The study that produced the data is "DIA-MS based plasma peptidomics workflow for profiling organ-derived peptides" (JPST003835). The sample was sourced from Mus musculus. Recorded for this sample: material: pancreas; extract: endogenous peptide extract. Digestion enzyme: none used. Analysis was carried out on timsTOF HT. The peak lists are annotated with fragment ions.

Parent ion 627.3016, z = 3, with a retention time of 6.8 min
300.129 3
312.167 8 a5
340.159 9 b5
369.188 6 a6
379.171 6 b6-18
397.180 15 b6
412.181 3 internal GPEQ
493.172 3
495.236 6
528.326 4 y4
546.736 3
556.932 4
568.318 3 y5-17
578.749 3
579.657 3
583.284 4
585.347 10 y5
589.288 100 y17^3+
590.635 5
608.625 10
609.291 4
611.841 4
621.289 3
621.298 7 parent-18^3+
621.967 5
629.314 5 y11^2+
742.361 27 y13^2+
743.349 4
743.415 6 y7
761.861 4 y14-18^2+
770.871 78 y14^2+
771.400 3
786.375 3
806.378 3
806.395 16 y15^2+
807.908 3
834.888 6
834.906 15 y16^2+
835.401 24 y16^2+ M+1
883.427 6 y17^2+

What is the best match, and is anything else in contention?
#1 GGPGAGPEQEEQSAGQKRP	99%